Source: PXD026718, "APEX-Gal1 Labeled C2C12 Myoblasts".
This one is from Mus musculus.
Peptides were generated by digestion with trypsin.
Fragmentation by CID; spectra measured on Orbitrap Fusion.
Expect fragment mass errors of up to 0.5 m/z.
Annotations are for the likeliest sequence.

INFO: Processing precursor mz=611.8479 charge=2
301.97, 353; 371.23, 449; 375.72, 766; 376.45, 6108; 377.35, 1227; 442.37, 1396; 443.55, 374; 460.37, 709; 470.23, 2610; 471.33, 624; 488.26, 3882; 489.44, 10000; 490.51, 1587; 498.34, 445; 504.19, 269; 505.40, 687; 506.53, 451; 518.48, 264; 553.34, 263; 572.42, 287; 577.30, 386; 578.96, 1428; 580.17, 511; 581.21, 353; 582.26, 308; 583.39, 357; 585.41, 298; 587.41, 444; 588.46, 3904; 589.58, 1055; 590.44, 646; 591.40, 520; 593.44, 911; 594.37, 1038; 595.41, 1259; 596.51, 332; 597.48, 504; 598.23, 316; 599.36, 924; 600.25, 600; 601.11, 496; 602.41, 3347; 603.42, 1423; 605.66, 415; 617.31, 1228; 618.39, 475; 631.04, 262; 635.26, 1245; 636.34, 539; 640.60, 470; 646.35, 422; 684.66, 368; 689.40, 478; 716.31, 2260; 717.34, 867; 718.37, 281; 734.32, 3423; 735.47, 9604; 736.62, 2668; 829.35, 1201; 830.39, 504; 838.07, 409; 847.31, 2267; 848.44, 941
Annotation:
- 376.45: y1
- 377.35: y1 isotope
- 470.23: b5-H2O
- 488.26: b5
- 489.44: y2
- 490.51: y2 isotope
- 588.46: y3
- 589.58: y3 isotope
- 602.41: precursor-H2O 2+
- 617.31: b6-H2O
- 618.39: b6-H2O isotope
- 635.26: b6
- 636.34: b6 isotope
- 716.31: b7-H2O
- 717.34: b7-H2O isotope
- 734.32: b7
- 735.47: y4
- 736.62: y4 isotope
- 829.35: b8-H2O
- 830.39: b8-H2O isotope
- 847.31: b8
- 848.44: b8 isotope
Best hit: ESDGVFVLK(tmt) (secure)
Mods: a TMT 6/10/11-plex tag on K9; Bond coverage: 4 of 8; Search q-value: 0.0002; Protein: Immunoglobulin superfamily member 3 (Igsf3, Q6ZQA6); Protein positions: 354-362